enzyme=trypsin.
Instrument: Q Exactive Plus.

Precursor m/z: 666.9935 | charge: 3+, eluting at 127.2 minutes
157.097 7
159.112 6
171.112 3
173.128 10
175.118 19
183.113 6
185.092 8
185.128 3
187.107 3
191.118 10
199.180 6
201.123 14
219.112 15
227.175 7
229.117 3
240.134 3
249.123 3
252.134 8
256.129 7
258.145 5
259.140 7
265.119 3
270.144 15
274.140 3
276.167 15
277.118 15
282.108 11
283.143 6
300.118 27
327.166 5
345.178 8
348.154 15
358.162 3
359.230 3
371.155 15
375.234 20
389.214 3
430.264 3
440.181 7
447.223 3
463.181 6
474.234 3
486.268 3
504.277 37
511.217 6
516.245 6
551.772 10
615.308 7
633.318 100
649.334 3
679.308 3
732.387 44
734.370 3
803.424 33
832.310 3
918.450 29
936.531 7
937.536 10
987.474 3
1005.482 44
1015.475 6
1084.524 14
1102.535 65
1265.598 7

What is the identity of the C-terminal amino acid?
Residue: arginine (R).

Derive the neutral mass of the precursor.
Take the m/z, subtract 1.00728, multiply what remains by 3, and you get 1997.959 Da.

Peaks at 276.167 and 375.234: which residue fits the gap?
The spacing comes out at 99.067. That corresponds to valine (V), residue mass 99.068.

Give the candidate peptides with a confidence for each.
LSSVAFEYPSDAVEEVTR
Match confidence: confident, 99%

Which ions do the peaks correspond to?
175.118	y1
276.167	y2
375.234	y3
504.277	y4
633.318	y5
732.387	y6
803.424	y7
918.450	y8
1005.482	y9
1102.535	y10
551.772	y10(2+)
1265.598	y11
201.123	b2
734.370	b7
259.140	y2-NH3
486.268	y4-H2O
615.308	y5-H2O
987.474	y9-H2O
1084.524	y10-H2O
183.113	b2-H2O
270.144	b3-H2O
173.128	a2
157.097	internal PS-CO
159.112	internal SV-CO
171.112	internal VA
185.092	internal PS
187.107	internal SV
191.118	internal AF-CO
219.112	internal AF
229.117	internal VE
240.134	internal SVA-H2O
249.123	internal FE-CO
256.129	internal SSV-H2O
258.145	internal SVA
274.140	internal SSV
277.118	internal FE
282.108	internal PSD-H2O
300.118	internal PSD
345.178	internal SSVA
348.154	internal AFE
358.162	internal VEE
371.155	internal PSDA
440.181	internal FEY
447.223	internal VAFE
463.181	internal YPSD
511.217	internal AFEY

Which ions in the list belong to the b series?
b2 and b7.

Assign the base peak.
Peak m/z 633.318 -> y5: the last 5 residues (EEVTR), charge 1+.

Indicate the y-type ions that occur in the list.
y1, y2, y3, y4, y5, y6, y7, y8, y9, y10 and y11.

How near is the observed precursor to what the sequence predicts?
The deviation from the calculated m/z of 666.9933 is +0.2 ppm.